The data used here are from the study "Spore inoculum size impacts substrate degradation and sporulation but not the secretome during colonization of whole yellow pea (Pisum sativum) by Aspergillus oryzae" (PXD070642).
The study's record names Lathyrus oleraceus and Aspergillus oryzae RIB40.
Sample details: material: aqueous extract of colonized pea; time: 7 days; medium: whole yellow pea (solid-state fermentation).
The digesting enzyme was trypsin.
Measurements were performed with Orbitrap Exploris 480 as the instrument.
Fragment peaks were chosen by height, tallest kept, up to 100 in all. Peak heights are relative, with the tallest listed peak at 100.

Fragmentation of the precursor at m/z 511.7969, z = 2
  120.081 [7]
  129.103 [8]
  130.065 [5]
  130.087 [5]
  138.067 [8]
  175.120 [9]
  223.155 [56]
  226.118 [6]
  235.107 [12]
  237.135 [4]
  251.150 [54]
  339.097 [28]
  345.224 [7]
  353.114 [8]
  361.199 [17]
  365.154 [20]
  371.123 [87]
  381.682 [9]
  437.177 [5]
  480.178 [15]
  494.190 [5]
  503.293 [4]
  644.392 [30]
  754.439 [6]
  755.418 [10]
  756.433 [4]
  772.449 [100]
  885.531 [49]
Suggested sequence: HLQWLLGR (uncertain); HIQWLLGR (uncertain)
Leucine and isoleucine cannot be told apart here.
Ion assignments (best match):
175.120,y1
223.155,a2
251.150,b2
345.224,y3
361.199,b3-H2O
503.293,p-NH3++
644.392,y5
755.418,y6-NH3
772.449,y6
885.531,y7